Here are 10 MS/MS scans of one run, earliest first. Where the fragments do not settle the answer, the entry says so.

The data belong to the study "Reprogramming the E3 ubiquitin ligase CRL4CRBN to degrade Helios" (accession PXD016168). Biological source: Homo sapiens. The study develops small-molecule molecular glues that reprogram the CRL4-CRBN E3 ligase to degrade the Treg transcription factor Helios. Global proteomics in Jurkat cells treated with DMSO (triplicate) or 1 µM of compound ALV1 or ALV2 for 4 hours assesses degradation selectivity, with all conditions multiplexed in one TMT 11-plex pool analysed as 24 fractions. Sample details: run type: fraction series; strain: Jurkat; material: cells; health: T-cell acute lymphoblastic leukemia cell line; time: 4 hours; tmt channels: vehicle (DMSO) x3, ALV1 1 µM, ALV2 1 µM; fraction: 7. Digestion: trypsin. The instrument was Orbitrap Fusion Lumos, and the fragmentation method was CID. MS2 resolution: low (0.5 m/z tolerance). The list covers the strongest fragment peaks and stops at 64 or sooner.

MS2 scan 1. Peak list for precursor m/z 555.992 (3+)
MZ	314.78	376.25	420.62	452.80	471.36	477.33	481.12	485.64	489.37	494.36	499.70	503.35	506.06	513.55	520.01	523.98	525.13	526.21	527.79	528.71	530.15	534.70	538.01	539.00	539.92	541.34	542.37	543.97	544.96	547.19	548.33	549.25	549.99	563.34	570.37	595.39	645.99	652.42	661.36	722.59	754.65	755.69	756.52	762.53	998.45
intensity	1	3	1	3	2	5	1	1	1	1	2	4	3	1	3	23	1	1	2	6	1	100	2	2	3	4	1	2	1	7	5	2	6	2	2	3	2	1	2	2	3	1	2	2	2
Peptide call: (tmt)-RLEM(ox)ETLATK(tmt) - 99%
Fragment matches:
376.25: y_1
477.33: y_2
661.36: y_4
762.53: y_5
520.01: y_7^2
452.80: b_5^2
503.35: b_6^2
595.39: b_8^2
645.99: b_9^2
549.99: parent-18^3

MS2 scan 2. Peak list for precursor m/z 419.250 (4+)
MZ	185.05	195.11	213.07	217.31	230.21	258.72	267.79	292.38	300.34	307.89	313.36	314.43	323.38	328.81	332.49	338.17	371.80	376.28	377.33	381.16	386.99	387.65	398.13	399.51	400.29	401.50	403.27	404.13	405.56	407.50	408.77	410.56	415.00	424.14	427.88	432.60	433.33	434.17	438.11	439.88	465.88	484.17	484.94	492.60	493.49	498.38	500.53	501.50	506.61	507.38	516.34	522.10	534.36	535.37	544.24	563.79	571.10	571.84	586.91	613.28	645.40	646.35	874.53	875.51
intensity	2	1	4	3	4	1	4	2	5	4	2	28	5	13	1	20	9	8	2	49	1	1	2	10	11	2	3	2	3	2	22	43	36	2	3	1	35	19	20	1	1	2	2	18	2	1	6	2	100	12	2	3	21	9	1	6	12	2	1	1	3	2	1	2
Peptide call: (tmt)-RVEIFHETGK(tmt) - 98%
Fragment matches:
376.28: y_1
433.33: y_2
217.31: y_2^2
534.36: y_3
307.89: b_3^2
438.11: b_5^2
506.61: b_6^2
338.17: b_6^3
571.10: b_7^2
381.16: b_7^3
415.00: parent-18^4
377.33: y_1 13C
535.37: y_3 13C

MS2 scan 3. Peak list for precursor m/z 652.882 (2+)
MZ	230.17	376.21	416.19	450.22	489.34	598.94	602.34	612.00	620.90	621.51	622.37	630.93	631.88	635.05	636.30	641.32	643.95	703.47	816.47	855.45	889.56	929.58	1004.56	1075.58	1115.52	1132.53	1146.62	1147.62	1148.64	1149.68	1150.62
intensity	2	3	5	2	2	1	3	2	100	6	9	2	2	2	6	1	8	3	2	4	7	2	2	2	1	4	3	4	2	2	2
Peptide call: (tmt)-TM(ox)QVALGLAR - 60%; (tmt)-DAASQNLK(tmt) - 5%
More than one peptide fits the precursor and some of the fragments.
Fragment matches, assuming the first:
416.19: y_4
889.56: b_6
929.58: b_7-17
450.22: a_2
643.95: parent-18^2

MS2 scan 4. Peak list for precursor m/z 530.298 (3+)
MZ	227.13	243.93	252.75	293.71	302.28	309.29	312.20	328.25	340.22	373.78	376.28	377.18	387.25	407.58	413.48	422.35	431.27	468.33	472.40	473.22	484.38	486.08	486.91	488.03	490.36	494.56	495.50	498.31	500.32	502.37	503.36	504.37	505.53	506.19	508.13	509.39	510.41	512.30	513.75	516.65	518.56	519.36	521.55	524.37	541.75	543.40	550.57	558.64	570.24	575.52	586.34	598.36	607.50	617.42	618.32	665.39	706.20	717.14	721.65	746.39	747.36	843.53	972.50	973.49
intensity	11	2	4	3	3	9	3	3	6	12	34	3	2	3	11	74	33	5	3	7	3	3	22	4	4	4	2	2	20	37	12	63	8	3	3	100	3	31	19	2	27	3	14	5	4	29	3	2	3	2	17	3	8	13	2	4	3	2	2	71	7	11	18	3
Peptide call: (tmt)-DQIC(cam)PEIQK(tmt) - 99%
Fragment matches:
376.28: y_1
504.37: y_2
617.42: y_3
309.29: y_3^2
502.37: y_6^2
473.22: b_2
586.34: b_3
972.50: b_6
486.91: b_6^2
543.40: b_7^2
607.50: b_8^2
373.78: y_4^2 or b_4^2
413.48: b_5-18^2 or y_5-18^2
422.35: b_5^2 or y_5^2
746.39: b_4 or y_4
843.53: y_5 or b_5
377.18: y_1 13C
505.53: y_2 13C
618.32: y_3 13C
973.49: b_6 13C

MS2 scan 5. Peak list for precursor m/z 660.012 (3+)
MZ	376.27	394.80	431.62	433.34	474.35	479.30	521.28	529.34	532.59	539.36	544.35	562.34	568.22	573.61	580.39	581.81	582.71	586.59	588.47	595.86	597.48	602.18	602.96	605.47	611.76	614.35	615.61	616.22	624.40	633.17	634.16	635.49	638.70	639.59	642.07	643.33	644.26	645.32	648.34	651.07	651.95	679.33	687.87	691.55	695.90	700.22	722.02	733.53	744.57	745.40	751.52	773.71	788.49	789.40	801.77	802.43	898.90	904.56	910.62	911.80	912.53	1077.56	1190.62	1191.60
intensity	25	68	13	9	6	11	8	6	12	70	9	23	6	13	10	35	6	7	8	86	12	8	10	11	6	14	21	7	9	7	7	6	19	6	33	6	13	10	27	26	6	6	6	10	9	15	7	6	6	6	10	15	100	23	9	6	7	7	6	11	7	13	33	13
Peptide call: (tmt)-GIGM(ox)M(ox)PNDIPEWK(tmt) - 99%
Fragment matches:
376.27: y_1
562.34: y_2
691.55: y_3
788.49: y_4
394.80: y_4^2
614.35: y_8^2
687.87: y_9^2
751.52: b_5
1077.56: b_8
539.36: b_8^2
1190.62: b_9
595.86: b_9^2
644.26: b_10^2
801.77: b_12^2
544.35: y_2-18
605.47: y_8-18^2
635.49: b_10-18^2
789.40: y_4 13C
1191.60: b_9 13C

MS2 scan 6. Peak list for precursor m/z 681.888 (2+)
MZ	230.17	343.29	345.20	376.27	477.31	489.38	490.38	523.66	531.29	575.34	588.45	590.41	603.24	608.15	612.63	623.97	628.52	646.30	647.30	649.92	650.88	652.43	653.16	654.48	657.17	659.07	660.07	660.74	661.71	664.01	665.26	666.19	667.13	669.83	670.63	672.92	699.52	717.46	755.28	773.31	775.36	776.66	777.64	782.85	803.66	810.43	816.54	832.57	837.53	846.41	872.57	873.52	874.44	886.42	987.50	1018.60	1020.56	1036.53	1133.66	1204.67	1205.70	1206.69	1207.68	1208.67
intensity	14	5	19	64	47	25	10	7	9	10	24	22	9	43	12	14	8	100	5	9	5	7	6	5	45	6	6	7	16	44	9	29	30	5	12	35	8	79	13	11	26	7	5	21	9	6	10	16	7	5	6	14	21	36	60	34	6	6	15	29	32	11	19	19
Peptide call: (tmt)-DWDEVLK(tmt) - 99%
Fragment matches:
376.27: y_1
489.38: y_2
588.45: y_3
717.46: y_4
832.57: y_5
1018.60: y_6
345.20: b_1
531.29: b_2
646.30: b_3
775.36: b_4
874.44: b_5
987.50: b_6
699.52: y_4-18
846.41: a_5
672.92: parent-18^2
490.38: y_2 13C
647.30: b_3 13C

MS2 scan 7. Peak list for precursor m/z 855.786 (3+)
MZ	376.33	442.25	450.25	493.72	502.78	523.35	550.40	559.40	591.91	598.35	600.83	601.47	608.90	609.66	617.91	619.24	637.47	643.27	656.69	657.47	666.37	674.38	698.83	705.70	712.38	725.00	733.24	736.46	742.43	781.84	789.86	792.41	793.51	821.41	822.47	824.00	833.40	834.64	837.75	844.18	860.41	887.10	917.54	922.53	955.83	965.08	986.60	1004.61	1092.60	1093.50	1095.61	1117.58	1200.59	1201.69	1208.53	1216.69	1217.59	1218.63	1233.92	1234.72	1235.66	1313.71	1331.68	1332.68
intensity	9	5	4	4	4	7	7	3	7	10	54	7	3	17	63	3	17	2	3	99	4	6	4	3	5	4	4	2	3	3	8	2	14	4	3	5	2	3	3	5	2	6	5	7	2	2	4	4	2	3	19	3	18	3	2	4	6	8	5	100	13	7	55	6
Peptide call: (tmt)-VEGEDTGSLTIPSQEGVNFK(tmt) - 99%
Fragment matches:
376.33: y_1
523.35: y_2
637.47: y_3
736.46: y_4
793.51: y_5
922.53: y_6
1234.72: y_9
617.91: y_9^2
674.38: y_10^2
725.00: y_11^2
860.41: b_6
917.54: b_7
1004.61: b_8
1117.58: b_9
1218.63: b_10
609.66: b_10^2
1331.68: b_11
887.10: b_15^2
965.08: b_17^2
1095.61: b_19^2
1216.69: y_9-18
1200.59: b_10-18
600.83: b_10-18^2
1313.71: b_11-18
657.47: b_11-18^2
1201.69: b_10-18 13C
1235.66: y_9 13C
1332.68: b_11 13C

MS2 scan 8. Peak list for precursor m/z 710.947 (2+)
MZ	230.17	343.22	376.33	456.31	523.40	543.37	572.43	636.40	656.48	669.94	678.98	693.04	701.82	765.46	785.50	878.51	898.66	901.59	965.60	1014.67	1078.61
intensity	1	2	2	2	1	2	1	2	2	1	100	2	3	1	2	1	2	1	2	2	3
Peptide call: (tmt)-ILSLELM(ox)K(tmt) - 90%
Fragment matches:
376.33: y_1
523.40: y_2
636.40: y_3
965.60: y_6
1078.61: y_7
343.22: b_1
456.31: b_2
543.37: b_3
656.48: b_4
785.50: b_5
898.66: b_6
701.82: parent-18^2

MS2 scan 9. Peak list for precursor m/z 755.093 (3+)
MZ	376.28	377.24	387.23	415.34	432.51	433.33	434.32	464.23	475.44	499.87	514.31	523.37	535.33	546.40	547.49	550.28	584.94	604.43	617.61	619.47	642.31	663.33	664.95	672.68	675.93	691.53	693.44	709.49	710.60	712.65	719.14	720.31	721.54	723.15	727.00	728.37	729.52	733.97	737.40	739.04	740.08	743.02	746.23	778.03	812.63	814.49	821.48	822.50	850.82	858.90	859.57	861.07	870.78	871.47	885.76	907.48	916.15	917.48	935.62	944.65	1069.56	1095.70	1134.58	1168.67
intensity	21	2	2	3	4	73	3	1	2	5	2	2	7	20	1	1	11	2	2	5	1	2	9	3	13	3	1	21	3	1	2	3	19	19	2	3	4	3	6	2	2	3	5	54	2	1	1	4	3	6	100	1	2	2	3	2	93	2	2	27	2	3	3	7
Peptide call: (tmt)-NAVANNNAAVC(cam)LLYLGK(tmt) - 99%
Fragment matches:
376.28: y_1
433.33: y_2
546.40: y_3
709.49: y_4
822.50: y_5
1095.70: y_7
514.31: b_3
499.87: b_8^2
1069.56: b_9
535.33: b_9^2
1168.67: b_10
584.94: b_10^2
664.95: b_11^2
721.54: b_12^2
778.03: b_13^2
859.57: b_14^2
916.15: b_15^2
944.65: b_16^2
691.53: y_4-18
387.23: a_2
377.24: y_1 13C
434.32: y_2 13C
547.49: y_3 13C
710.60: y_4 13C

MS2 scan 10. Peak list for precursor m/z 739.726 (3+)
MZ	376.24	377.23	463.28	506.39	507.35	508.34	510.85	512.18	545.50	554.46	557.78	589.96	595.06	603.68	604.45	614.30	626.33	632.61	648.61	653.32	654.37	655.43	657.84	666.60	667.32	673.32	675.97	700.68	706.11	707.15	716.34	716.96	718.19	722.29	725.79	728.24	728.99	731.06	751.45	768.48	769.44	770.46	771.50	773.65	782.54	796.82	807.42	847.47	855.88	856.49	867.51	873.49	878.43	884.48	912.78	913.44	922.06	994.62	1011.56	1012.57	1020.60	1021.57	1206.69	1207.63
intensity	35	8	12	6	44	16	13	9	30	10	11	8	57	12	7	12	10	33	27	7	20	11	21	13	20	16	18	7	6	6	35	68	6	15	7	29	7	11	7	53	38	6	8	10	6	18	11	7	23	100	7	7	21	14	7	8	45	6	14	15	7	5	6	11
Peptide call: (tmt)-SLGEEQFSVGSVNFMK(tmt) - 99%
Fragment matches:
376.24: y_1
507.35: y_2
654.37: y_3
768.48: y_4
867.51: y_5
1011.56: y_7
506.39: y_7^2
673.32: y_10^2
873.49: b_6
1020.60: b_7
554.46: b_8^2
1206.69: b_9
632.61: b_10^2
675.97: b_11^2
782.54: b_13^2
855.88: b_14^2
751.45: y_4-17
994.62: y_7-17
545.50: b_8-18^2
595.06: b_9-18^2
716.34: b_12-18^2
773.65: b_13-18^2
377.23: y_1 13C
508.34: y_2 13C
655.43: y_3 13C
1021.57: b_7 13C